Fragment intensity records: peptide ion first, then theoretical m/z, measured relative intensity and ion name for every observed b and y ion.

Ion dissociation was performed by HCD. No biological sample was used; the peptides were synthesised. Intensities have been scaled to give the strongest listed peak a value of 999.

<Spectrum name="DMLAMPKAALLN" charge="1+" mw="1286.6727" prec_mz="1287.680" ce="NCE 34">
<mz>133.061 246.145 247.075 360.159 430.266 431.196 501.303 562.236 629.398 659.289 726.451 787.384 857.491 858.421 928.528 929.458 1041.613 1042.542 1155.626 1172.653</mz>
<intensity>10 30 240 779 20 999 20 160 30 20 609 20 70 330 10 280 10 120 50 20</intensity>
<ann>"y1" "y2" "b2" "b3" "y4" "b4" "y5" "b5" "y6" "b6" "y7" "b7" "y8" "b8" "y9" "b9" "y10" "b10" "b11" "y11"</ann>
</Spectrum>

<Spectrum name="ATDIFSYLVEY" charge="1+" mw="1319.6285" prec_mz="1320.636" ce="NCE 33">
<mz>173.092 182.081 288.119 311.124 401.203 410.192 548.271 635.304 798.367 911.451</mz>
<intensity>90 40 999 50 779 40 290 260 410 210</intensity>
<ann>"b2" "y1" "b3" "y2" "b4" "y3" "b5" "b6" "b7" "b8"</ann>
</Spectrum>

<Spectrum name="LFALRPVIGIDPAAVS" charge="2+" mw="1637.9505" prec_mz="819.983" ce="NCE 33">
<mz>205.118 261.160 276.155 332.197 444.245 445.281 455.797 484.308 540.850 559.272 598.364 601.382 646.890 682.408 717.927 763.440 797.503 910.587 967.609 1080.693 1195.720 1363.810 1378.805 1434.847</mz>
<intensity>170 240 30 140 180 20 30 90 40 20 320 220 290 80 70 20 130 180 170 310 999 70 20 150</intensity>
<ann>"y2" "b2" "y3" "b3" "y5" "b4" "b8++" "b9++" "b10++" "y6" "b11++" "b5" "b12++" "b13++" "b14++" "y15++" "b7" "b8" "b9" "b10" "b11" "b13" "y14" "b14"</ann>
</Spectrum>

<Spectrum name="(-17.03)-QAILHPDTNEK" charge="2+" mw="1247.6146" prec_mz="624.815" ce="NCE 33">
<mz>147.113 276.155 296.160 352.167 390.198 409.245 420.696 477.238 491.246 546.303 606.273 703.326 758.383 840.385 859.431 953.469 973.474 1102.516</mz>
<intensity>120 50 80 10 50 30 200 40 190 340 80 999 70 150 30 30 80 60</intensity>
<ann>"y1" "y2" "b3" "y6++" "y3" "b4" "y7++" "y8++" "y4" "b5" "y5" "y6" "b7" "y7" "b8" "y8" "b9" "b10"</ann>
</Spectrum>

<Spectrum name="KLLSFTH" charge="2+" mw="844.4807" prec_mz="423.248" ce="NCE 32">
<mz>156.077 242.186 257.124 355.270 404.193 491.225 589.371 604.309 690.419 717.393</mz>
<intensity>999 50 470 30 140 300 20 460 20 210</intensity>
<ann>"y1" "b2" "y2" "b3" "y3" "y4" "b5" "y5" "b6" "y6"</ann>
</Spectrum>

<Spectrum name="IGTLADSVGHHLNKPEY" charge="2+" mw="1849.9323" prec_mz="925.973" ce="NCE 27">
<mz>171.113 272.160 311.124 385.245 408.177 456.282 536.271 571.309 640.823 650.314 658.341 698.336 722.389 733.855 757.409 763.398 770.915 790.397 814.430 835.436 840.921 869.431 900.457 951.489 1037.516 1088.548 1094.538 1193.606 1201.632 1280.638 1315.675 1395.665 1443.770 1466.702</mz>
<intensity>30 160 30 40 999 40 200 110 50 130 90 40 330 80 30 100 90 110 20 390 110 130 190 150 90 150 230 70 160 140 130 130 400 100</intensity>
<ann>"b2" "b3" "y2" "b4" "y3" "b5" "y4" "b6" "y11++" "y5" "b7" "y12++" "b14++" "y13++" "b8" "y6" "b15++" "y14++" "b9" "b16++" "y15++" "y16++" "y7" "b10" "y8" "b11" "y9" "y10" "b12" "y11" "b13" "y12" "b14" "y13"</ann>
</Spectrum>

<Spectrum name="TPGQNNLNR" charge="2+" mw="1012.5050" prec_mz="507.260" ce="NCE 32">
<mz>175.119 199.108 256.129 289.162 379.699 384.188 402.246 456.736 516.289 630.332 758.390 815.412 912.465</mz>
<intensity>100 130 40 70 20 20 50 999 80 230 130 500 60</intensity>
<ann>"y1" "b2" "b3" "y2" "y6++" "b4" "y3" "y8++" "y4" "y5" "y6" "y7" "y8"</ann>
</Spectrum>

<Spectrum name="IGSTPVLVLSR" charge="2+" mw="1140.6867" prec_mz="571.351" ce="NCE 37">
<mz>171.113 175.119 258.145 262.151 375.235 392.258 474.303 587.388 686.456 783.509 884.556 971.588 1028.610</mz>
<intensity>230 80 70 50 120 110 180 380 170 999 60 90 280</intensity>
<ann>"b2" "y1" "b3" "y2" "y3" "y7++" "y4" "y5" "y6" "y7" "y8" "y9" "y10"</ann>
</Spectrum>

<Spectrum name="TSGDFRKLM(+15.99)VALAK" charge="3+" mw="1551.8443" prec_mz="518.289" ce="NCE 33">
<mz>147.113 189.087 218.150 246.108 331.234 361.135 381.233 402.271 445.281 453.246 501.340 523.331 526.763 576.298 596.865 611.816 648.375 654.379 668.358 682.890 703.877 726.406 761.459 792.400</mz>
<intensity>519 549 380 20 140 60 10 120 10 50 90 30 40 30 589 100 50 170 70 999 40 799 10 20</intensity>
<ann>"y1" "b2" "y2" "b3" "y3" "b4" "y7++" "y4" "y8++" "b8++" "y5" "y9++" "b9++" "b10++" "y10++" "b11++" "y6" "y11++" "b12++" "y12++" "b13++" "y13++" "y7" "b7"</ann>
</Spectrum>